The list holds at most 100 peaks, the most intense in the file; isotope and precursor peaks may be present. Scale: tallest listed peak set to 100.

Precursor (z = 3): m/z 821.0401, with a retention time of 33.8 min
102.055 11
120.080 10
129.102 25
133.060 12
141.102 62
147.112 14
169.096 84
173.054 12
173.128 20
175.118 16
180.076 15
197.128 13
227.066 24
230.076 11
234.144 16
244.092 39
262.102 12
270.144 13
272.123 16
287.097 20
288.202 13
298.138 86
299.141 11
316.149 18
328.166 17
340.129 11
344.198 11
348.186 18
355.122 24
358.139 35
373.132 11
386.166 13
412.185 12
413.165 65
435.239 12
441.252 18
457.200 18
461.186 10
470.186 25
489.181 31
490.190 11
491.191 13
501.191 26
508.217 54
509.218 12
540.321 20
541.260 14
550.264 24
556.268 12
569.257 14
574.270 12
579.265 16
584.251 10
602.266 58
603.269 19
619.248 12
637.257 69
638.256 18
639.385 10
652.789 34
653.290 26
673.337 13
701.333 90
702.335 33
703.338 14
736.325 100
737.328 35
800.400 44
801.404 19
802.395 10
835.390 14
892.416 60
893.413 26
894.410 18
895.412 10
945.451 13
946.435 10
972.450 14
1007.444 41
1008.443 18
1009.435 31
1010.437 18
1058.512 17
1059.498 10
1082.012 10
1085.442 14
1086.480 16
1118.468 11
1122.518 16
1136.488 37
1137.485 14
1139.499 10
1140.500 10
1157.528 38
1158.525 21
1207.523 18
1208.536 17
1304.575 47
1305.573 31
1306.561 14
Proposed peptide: C[Carbamidomethyl]PVMLVVGDN[Deamidated]APAEDGVVEC[Carbamidomethyl]NSK
Est. probability: 99%
Modified residues: carbamidomethylation on C1, deamidation on N10 and carbamidomethylation on C20
Explained intensity: 51%
Source protein: Protein NDRG4 (NDRG4, Q9ULP0)
Residues: 227-249
Organism: Homo sapiens
What each peak is: 736.325 -> y6; 298.138 -> int. PAE; 637.257 -> y5; 413.165 -> int. PAED; 892.416 -> y8; 508.217 -> y4; 1304.575 -> y12; 1007.444 -> y9; 1157.528 -> b11; 1136.488 -> y10; 737.328 -> y6 isotope; 652.789 -> y12^2+; 1305.573 -> y12 isotope; 893.413 -> y8 isotope; 653.290 -> y12^2+ isotope; 470.186 -> b4-18; 129.102 -> y1-18; 1158.525 -> b11 isotope; 540.321 -> int. PVMLV; 1207.523 -> y11; 348.186 -> y3; 441.252 -> int. PVML; 1008.443 -> y9 isotope; 894.410 -> y8 2nd isotope; 638.256 -> y5 isotope; 328.166 -> int. PVM; 1208.536 -> y11 isotope; 1086.480 -> b10; 272.123 -> int. VGD; 234.144 -> y2; 147.112 -> y1; 1137.485 -> y10 isotope; 569.257 -> int. PAEDGV; 835.390 -> y7; 491.191 -> y4-17; 509.218 -> y4 isotope; 619.248 -> y5-18; 1118.468 -> y10-18; 299.141 -> int. PAE isotope; 373.132 -> int. AEDG; 102.055 -> imm(E); 344.198 -> int. VML; 1140.500 -> b11-17; 639.385 -> int. PVMLVV; 895.412 -> y8 3rd isotope

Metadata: The biological source of the sample is Homo sapiens. The sample: run type: fraction series; material: post-mortem brain tissue; clinical group: dementia; fraction: ERLIC fraction 18. Digestion enzyme: trypsin. MS2 fragmentation method: HCD.